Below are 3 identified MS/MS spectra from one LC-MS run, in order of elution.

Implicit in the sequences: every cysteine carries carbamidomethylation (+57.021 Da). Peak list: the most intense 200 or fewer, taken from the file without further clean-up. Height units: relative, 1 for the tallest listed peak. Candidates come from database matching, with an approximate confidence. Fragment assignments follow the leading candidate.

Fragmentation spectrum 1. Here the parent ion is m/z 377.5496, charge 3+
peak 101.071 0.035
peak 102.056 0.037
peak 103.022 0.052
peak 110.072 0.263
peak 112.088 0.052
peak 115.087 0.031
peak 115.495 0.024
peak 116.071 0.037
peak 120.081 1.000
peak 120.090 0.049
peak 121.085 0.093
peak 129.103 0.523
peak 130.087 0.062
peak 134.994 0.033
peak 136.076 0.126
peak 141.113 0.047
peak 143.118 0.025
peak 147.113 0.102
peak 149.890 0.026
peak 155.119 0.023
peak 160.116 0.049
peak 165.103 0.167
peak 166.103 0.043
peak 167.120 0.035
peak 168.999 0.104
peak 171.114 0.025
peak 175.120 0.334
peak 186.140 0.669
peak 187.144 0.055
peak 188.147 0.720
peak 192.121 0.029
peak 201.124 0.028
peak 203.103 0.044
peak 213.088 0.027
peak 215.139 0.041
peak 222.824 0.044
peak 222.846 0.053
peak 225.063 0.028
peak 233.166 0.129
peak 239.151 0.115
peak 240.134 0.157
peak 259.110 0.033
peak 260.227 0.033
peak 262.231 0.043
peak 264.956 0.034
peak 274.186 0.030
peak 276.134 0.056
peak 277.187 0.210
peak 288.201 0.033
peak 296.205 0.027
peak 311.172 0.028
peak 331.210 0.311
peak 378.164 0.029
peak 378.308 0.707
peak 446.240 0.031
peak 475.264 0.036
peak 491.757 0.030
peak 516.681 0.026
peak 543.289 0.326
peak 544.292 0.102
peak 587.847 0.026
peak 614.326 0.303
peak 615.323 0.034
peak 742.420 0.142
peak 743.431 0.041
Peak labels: 175.120 y1 +R, 274.186 y2 +V, 331.210 y3 +G, 446.240 y4 +D, 543.289 y5 +P, 614.326 y6 +A, 742.420 y7 +K, 233.166 a2, 475.264 FQKA internal, 101.071 Imm-Q, 112.088 Imm-R-NH3, 120.081 Imm-F, 121.085 Imm-F 13C, 544.292 y5 13C
Call: IFQKAPDGVR, very strong
Protein's organism: Homo sapiens; Measured neutral mass: 1129.627 Da

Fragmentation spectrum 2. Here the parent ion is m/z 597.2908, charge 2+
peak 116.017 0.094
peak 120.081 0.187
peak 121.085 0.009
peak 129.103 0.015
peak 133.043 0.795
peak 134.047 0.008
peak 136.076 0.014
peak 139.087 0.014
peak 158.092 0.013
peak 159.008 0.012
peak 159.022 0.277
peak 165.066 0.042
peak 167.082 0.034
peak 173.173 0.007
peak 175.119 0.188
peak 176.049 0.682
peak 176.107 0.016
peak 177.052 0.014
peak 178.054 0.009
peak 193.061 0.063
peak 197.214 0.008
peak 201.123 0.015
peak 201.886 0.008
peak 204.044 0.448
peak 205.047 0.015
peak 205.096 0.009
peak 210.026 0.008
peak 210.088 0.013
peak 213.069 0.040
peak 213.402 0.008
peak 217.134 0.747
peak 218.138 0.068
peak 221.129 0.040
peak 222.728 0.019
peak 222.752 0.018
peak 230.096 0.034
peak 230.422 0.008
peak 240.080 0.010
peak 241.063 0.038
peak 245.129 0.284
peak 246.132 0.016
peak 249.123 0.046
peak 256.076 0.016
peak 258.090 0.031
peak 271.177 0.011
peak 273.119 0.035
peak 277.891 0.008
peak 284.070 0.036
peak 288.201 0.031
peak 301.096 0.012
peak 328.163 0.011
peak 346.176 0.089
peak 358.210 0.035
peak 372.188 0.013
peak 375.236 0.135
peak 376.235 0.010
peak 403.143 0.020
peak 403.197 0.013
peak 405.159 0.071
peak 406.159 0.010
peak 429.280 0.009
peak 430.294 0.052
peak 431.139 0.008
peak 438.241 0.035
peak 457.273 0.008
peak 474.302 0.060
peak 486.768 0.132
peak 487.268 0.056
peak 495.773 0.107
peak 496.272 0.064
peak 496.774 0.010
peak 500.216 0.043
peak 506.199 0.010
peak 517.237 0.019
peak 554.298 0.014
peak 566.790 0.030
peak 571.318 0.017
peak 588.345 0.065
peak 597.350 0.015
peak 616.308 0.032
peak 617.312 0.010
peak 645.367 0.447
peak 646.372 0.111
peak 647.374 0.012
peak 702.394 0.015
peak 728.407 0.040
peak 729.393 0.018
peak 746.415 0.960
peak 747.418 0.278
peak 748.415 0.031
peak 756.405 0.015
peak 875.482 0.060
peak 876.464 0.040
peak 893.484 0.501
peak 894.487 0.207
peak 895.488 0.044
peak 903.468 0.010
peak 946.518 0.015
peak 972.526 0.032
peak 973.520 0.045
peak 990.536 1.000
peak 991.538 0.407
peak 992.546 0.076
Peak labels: 175.119 y1 +R, 288.201 y2 +I, 375.236 y3 +S, 474.302 y4 +V, 588.345 y5 +N, 645.367 y6 +G, 746.415 y7 +T, 893.484 y8 +F, 990.536 y9 +P, 495.773 y9++, 204.044 b1 +(carb)-C, 301.096 b2 +P, 158.092 y1-NH3, 271.177 y2-NH3, 358.210 y3-NH3, 457.273 y4-NH3, 571.318 y5-NH3, 728.407 y7-H2O, 729.393 y7-NH3, 876.464 y8-NH3, 438.241 y8-H2O++, 972.526 y9-H2O, 486.768 y9-H2O++, 176.049 a1, 201.123 SI internal, 217.134 PF-CO internal, 221.129 FT-CO internal, 245.129 PF internal, 249.123 FT internal, 273.119 TGN internal, 328.163 PFT-H2O internal, 346.176 PFT internal, 372.188 TGNV internal, 403.197 PFTG internal, 517.237 PFTGN internal, 616.308 PFTGNV internal, 120.081 Imm-F, 133.043 Imm-C(cam), 121.085 Imm-F 13C, 134.047 Imm-C(cam) 13C, 177.052 a1 13C, 205.047 b1 13C, 218.138 PF-CO internal 13C, 246.132 PF internal 13C, 487.268 y9-H2O++ 13C, 496.272 y9++ 13C, 496.774 y9++ 13C2, 617.312 PFTGNV internal 13C, 646.372 y6 13C, 647.374 y6 13C2, 747.418 y7 13C, 748.415 y7 13C2, 894.487 y8 13C, 895.488 y8 13C2, 991.538 y9 13C, 992.546 y9 13C2
Call: (carb)-CPFTGNVSIR, very strong
Protein's organism: Homo sapiens; Measured neutral mass: 1192.567 Da

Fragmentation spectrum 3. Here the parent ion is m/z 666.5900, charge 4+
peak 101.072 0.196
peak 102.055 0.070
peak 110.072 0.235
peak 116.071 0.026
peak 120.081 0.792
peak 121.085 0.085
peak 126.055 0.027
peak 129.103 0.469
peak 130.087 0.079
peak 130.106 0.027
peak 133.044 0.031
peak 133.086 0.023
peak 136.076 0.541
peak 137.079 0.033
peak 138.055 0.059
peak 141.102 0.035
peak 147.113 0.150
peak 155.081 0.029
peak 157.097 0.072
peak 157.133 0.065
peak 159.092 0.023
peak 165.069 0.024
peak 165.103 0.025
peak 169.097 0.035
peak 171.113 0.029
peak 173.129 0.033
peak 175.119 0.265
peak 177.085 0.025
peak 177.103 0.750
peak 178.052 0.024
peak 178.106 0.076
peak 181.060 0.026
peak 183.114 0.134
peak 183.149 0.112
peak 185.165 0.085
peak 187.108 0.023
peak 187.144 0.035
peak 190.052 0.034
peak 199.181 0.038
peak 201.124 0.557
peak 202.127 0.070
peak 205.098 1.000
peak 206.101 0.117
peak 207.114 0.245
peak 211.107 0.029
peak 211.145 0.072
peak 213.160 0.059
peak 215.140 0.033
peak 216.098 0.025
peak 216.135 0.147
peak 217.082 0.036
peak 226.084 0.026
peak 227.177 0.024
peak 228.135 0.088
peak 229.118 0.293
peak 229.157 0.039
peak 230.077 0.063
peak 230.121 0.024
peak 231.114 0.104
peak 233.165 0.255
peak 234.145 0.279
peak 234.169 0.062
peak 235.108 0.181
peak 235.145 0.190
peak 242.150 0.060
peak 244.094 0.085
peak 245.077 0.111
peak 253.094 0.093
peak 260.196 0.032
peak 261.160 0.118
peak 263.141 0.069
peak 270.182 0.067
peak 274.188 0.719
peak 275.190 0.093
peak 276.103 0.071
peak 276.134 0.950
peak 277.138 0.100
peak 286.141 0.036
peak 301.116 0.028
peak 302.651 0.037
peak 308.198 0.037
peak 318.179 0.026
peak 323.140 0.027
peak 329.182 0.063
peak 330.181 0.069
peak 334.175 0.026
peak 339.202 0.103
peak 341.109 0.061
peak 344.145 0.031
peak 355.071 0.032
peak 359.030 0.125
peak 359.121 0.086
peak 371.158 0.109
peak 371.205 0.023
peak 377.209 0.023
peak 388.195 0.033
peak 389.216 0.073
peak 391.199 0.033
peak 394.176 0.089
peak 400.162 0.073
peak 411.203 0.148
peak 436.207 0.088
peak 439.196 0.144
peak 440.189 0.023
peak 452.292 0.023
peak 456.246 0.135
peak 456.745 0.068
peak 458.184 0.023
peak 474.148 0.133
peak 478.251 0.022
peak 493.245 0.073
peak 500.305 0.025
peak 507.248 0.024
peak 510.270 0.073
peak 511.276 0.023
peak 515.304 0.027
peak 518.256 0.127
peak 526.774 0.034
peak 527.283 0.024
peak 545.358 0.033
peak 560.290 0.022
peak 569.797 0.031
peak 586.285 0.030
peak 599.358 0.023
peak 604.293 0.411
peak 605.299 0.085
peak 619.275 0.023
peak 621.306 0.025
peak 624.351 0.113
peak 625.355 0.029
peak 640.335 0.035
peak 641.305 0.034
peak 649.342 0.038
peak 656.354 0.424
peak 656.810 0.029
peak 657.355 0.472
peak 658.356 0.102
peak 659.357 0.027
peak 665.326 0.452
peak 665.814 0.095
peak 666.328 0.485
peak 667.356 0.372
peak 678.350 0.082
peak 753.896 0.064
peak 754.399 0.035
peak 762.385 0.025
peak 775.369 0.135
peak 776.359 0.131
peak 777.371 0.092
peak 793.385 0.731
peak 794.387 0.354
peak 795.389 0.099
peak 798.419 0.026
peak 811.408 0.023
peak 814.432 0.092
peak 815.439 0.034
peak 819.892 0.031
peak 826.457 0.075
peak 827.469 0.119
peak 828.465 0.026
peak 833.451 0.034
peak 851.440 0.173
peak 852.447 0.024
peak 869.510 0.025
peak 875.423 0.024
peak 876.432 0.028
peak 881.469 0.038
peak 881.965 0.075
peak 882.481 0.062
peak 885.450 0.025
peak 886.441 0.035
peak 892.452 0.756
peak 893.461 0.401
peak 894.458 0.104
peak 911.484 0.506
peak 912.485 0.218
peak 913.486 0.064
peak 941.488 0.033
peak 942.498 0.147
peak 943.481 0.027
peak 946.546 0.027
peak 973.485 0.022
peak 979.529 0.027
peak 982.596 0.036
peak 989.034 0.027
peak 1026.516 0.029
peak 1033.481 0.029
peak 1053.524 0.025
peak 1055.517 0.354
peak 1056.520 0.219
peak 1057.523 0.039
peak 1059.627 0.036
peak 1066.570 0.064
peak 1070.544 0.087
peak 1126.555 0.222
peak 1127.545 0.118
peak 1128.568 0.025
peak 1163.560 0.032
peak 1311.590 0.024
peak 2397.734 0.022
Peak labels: 147.113 y1 +K, 234.145 y2 +S, 436.207 y4 +SD, 604.293 y6 +PA, 302.651 y6++, 814.432 y8 +PL, 911.484 y9 +P, 456.246 y9++, 1026.516 y10 +D, 1163.560 y11 +H, 881.469 y16++, 989.034 y18++ +SK, 229.118 b2 +ID, 876.432 b15++, 973.485 b17++ +PP, 129.103 y1-H2O, 130.087 y1-NH3, 216.135 y2-H2O, 586.285 y6-H2O, 211.107 b2-H2O, 201.124 a2, 308.198 PPL internal, 339.202 PLQ internal, 341.109 DEN-H2O internal, 359.121 DEN internal, 371.158 PASD internal, 400.162 FHD internal, 474.148 DEND internal, 599.358 PLQIF internal, 101.072 Imm-Q, 102.055 Imm-E, 110.072 Imm-H, 120.081 Imm-F, 121.085 Imm-F 13C, 130.106 y1-H2O 13C, 202.127 a2 13C, 230.121 b2 13C, 456.745 y9++ 13C, 605.299 y6 13C, 815.439 y8 13C, 881.965 y16++ 13C, 912.485 y9 13C, 913.486 y9 13C2
Call: IDENDVSKPLQIFHDPPLPASDSK with an M+1 precursor, strong
Protein's organism: Homo sapiens; Measured neutral mass: 2662.331 Da (M+1 peak)
Likely also present: GFAYVQFEDVR, 2+, precursor 665.83. Ions: 175.119 y1, 205.098 b2, 274.188 y2, 276.134 b3, 389.216 y3, 439.196 b4, 518.256 y4, 665.326 y5, 666.328 b6, 793.385 y6, 892.452 y7, 1055.517 y8, 1126.555 y9

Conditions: Origin (species): Homo sapiens. Conditions of this sample: material: colon tissue; method: LC-MS/MS, Q Exactive HF. Proteins were subjected to digestion with trypsin. Acquired with HCD fragmentation.